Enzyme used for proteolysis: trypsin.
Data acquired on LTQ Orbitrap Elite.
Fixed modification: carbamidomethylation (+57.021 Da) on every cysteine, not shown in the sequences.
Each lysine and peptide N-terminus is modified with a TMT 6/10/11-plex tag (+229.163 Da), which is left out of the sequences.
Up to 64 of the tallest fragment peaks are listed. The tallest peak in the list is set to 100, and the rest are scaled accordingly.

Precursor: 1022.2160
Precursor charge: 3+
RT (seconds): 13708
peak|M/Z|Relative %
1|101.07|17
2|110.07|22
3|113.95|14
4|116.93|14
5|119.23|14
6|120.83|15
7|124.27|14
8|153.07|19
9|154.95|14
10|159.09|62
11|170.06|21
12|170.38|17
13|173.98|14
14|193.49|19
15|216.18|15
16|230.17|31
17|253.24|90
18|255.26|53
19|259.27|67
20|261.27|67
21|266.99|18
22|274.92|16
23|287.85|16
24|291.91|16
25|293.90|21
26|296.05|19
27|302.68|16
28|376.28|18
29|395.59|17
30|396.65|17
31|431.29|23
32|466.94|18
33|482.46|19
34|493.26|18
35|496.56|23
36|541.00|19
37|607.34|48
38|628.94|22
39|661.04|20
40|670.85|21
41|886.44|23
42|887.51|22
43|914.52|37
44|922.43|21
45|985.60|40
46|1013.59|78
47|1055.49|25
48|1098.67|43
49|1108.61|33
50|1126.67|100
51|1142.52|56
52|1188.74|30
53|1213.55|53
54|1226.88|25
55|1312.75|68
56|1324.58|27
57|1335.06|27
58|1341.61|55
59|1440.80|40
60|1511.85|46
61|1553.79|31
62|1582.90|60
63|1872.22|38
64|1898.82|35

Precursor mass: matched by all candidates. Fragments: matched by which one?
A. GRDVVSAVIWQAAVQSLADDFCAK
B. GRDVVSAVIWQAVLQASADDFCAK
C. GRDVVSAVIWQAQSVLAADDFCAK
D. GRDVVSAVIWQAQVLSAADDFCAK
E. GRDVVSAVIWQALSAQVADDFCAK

B, which is GRDVVSAVIWQAVLQASADDFCAK. Matched b and y ions per candidate: 11 for A, 13 for B, 10 for C, 11 for D and 10 for E.

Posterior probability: 0.99
Matched peaks:
| m/z | ion |
|---|---|
| 101.07 | Imm-Q |
| 159.09 | Imm-W |
| 230.17 | tag ion |
| 376.28 | y1 |
| 607.34 | y3 |
| 914.52 | b7 |
| 985.60 | a8 |
| 1013.59 | b8 |
| 1055.49 | y7 |
| 1098.67 | a9 |
| 1126.67 | b9 |
| 1142.52 | y8 |
| 1213.55 | y9 |
| 1312.75 | b10 |
| 1324.58 | y10-NH3 |
| 1341.61 | y10 |
| 1440.80 | b11 |
| 1511.85 | b12 |
| 1553.79 | y12 |